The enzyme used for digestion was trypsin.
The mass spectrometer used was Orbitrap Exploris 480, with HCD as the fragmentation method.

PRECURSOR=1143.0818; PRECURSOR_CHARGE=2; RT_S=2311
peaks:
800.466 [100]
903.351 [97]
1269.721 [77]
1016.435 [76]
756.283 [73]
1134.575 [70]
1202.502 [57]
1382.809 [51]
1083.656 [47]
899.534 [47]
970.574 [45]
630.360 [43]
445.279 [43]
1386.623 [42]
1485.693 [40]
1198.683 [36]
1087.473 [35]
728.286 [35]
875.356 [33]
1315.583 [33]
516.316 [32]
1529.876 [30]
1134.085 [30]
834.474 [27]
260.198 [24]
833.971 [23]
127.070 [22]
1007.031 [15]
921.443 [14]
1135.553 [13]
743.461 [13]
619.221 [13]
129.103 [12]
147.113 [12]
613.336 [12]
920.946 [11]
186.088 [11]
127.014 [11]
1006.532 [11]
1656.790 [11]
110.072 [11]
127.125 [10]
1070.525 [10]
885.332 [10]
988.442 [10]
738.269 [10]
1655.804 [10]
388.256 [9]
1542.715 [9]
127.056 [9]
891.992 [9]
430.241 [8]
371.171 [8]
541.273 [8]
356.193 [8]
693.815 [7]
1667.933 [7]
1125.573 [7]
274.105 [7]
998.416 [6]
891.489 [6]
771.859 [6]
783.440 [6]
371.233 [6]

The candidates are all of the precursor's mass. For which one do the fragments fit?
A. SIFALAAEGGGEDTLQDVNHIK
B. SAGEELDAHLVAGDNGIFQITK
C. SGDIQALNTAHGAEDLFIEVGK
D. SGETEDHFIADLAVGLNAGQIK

(D)

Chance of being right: 0.99
Fragment matches:
H immonium 110.072
y1-H2O 129.103
y1 147.113
int(NA) 186.088
y2 260.198
b3 274.105
int(GLNA) 356.193
int(NAGQ) 371.171
y3-NH3 371.233
y3 388.256
y4 445.279
y5 516.316
y6-NH3 613.336
b6 619.221
y6 630.360
b13++ 693.815
a7 728.286
b7-H2O 738.269
b7 756.283
b15++ 771.859
y8-NH3 783.440
y8 800.466
y16++ 833.971
y16++ isotope 834.474
a8 875.356
y17++ 891.489
y17++ isotope 891.992
y9 899.534
b8 903.351
b18++ 920.946
b18++ isotope 921.443
y10 970.574
a9 988.442
b9-H2O 998.416
y19++ 1006.532
y19++ isotope 1007.031
b9 1016.435
y11 1083.656
b10 1087.473
precursor-NH3++ 1134.575
y12 1198.683
b11 1202.502
y13 1269.721
b12 1315.583
y14 1382.809
b13 1386.623
b14 1485.693
y15 1529.876
b15 1542.715
b16 1655.804